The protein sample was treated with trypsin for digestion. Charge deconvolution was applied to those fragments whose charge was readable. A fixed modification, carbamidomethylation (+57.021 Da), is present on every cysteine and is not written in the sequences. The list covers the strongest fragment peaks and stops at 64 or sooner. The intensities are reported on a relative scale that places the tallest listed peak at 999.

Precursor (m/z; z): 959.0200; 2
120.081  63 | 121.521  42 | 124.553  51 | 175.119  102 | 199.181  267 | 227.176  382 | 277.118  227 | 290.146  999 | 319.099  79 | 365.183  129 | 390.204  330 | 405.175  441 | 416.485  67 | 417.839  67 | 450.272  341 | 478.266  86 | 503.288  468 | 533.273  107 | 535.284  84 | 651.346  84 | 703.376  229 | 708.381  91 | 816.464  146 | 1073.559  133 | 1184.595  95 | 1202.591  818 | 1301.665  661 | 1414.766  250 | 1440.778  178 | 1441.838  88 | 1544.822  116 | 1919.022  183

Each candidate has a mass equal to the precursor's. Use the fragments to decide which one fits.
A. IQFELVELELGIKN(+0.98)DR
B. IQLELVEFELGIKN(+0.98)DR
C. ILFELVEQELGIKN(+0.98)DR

Result: C, ILFELVEQELGIKN(+0.98)DR. The b and y ions that match come to 6 for A, 6 for B and 13 for C.

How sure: 0.99
Matched peaks:
290.146	y2
1202.591	y10
1301.665	y11
503.288	b4
405.175	y3
227.176	b2
390.204	LFE internal
199.181	a2
1414.766	y12
703.376	y6
277.118	FE internal
816.464	y7
1073.559	y9
533.273	y4
175.119	y1
1184.595	y10-H2O
651.346	y11²⁺
120.081	F immonium